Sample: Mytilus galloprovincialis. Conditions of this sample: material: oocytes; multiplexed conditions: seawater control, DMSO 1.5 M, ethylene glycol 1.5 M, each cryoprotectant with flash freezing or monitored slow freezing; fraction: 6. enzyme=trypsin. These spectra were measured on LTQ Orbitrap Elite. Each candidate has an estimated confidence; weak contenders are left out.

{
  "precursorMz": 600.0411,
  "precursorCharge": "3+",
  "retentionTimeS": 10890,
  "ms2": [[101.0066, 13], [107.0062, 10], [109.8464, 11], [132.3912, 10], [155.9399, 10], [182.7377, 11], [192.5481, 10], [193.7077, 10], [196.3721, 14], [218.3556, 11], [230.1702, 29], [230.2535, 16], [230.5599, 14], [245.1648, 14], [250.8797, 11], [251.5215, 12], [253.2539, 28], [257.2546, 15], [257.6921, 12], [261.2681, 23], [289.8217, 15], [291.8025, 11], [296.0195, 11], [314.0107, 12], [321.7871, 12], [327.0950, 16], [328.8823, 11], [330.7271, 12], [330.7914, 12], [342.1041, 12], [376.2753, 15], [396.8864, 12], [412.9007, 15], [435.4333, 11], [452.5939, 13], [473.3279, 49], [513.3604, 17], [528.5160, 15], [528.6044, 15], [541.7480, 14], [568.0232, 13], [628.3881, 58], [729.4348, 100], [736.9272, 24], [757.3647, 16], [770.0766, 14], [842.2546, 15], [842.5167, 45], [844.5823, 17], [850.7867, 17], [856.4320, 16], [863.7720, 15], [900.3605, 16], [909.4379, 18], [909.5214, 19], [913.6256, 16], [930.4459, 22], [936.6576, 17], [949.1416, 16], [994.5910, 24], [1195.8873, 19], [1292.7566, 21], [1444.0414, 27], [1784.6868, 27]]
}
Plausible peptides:
#1 [TMT6plex]-GILDTILEIQPK[TMT6plex]	confident, 99%
Elemental formula: C77[13C]8H146N16[15N]2O23
Calculated mass: 1797.1017 Da
Precursor mass error: -0.1 ppm
Cleavages seen: 6 of 11
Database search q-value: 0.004
From protein: Dynein heavy chain, axonemal (MGAL_10B002493, A0A8B6FN07)
Residues: 3672-3683
Taxon: Mytilus galloprovincialis
Neutral mass: 1797.101 Da
Order not shown by the fragments: G1-L3, L7-Q10
Fragment assignments: 376.2753 (y1+), 473.3279 (y2+), 513.3604 (b3+), 628.3881 (b4+), 729.4348 (b5+), 842.5167 (b6+), 230.1702 (whole tag)